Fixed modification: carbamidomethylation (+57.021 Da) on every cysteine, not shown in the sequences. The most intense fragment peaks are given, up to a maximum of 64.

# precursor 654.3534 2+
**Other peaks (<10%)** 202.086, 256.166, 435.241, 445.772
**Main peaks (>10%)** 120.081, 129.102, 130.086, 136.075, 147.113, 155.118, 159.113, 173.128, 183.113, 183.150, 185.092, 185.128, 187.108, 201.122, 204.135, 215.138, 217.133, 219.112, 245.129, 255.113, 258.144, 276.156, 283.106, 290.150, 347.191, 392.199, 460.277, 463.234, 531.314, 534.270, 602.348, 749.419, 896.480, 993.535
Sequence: LSNPFFAALAEK
Estimated probability: 0.99
Runners-up: -
Mods: none
Chemical formula: C62H94N14O17
Calculated monoisotopic mass: 1306.6921 Da
Mass error: +0.1 ppm
From protein: LacI-family transcriptional regulator (PMI2934, B4EZN6)
Residues: 73-84
Residues whose order the peaks leave open: L1-S2
What each peak is:
m/z 120.081: imm(F)
m/z 129.102: y1-H2O
m/z 130.086: y1-NH3
m/z 147.113: y1
m/z 173.128: a2
m/z 183.113: b2-H2O
m/z 185.128: int. AL
m/z 201.122: b2
m/z 217.133: int. PF-CO
m/z 219.112: int. FA
m/z 245.129: int. PF
m/z 256.166: int. AAL
m/z 258.144: y2-H2O
m/z 276.156: y2
m/z 290.150: int. FAA
m/z 347.191: y3
m/z 392.199: int. PFF
m/z 460.277: y4
m/z 463.234: int. PFFA
m/z 531.314: y5
m/z 534.270: int. PFFAA
m/z 602.348: y6
m/z 749.419: y7
m/z 896.480: y8
m/z 993.535: y9

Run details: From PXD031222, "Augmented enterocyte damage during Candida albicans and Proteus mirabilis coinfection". Organisms in this study: Candida albicans and Proteus mirabilis HI4320. Recorded for this sample: strain: HI4320; medium: KBM cell culture medium; treatment: none (unconditioned medium); time: 5 h. The sample was digested using trypsin. Source instrument: Q Exactive HF.